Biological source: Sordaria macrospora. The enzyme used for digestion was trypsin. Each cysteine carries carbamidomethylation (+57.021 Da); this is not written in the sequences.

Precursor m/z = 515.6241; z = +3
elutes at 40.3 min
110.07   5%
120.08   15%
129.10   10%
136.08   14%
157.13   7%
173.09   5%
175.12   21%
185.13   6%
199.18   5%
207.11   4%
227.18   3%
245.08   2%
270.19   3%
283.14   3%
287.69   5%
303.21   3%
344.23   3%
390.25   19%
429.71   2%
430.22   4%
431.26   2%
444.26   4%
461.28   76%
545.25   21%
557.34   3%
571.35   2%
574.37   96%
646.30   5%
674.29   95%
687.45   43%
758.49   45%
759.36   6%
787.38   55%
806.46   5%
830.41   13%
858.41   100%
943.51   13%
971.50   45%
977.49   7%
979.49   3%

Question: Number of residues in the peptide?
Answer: Residues: 13.

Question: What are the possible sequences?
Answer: RICDEIAIIASKR (0.99)

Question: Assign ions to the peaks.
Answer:
b7: 858.41
y5: 574.37
b5: 674.29
y4: 461.28
b6: 787.38
b8: 971.50
y7: 758.49
y6: 687.45
b4: 545.25
y1: 175.12
y3: 390.25
a7: 830.41
a8: 943.51
IA-CO internal: 157.13
IA internal: 185.13
y5²⁺: 287.69
II-CO internal: 199.18
b3: 430.22
y4-NH3: 444.26
y6²⁺: 344.23
II internal: 227.18
y5-NH3: 557.34
b2: 270.19
y2: 303.21
DE internal: 245.08
b7²⁺: 429.71